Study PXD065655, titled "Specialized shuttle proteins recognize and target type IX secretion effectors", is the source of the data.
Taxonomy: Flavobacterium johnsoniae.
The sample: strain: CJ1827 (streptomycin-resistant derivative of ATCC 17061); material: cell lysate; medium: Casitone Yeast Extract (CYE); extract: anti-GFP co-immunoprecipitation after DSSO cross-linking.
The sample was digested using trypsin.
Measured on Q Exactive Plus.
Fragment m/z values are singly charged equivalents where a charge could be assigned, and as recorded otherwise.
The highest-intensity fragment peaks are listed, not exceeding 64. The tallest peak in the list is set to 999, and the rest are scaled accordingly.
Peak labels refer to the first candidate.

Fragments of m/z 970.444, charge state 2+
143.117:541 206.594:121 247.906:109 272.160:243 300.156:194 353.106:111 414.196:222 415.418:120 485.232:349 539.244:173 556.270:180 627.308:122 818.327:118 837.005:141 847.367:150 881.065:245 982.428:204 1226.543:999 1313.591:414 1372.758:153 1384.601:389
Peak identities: 982.428 -> y10 | 1226.543 -> y12 +PF | 1313.591 -> y13 +S | 1384.601 -> y14 +A | 300.156 -> b2 +(+57.02)-LE | 414.196 -> b4 +GG | 485.232 -> b5 +A | 556.270 -> b6 +A | 627.308 -> b7 +A | 143.117 -> a1 | 272.160 -> a2
Best match: (+57.02)-LEGGAAASPFGSGFGDNNSK, 20%; or LE(+57.02)GGAAASPFGSGFGDNNSK, 15%; or another sequence or form, 65%
Neutral mass: 1938.873 Da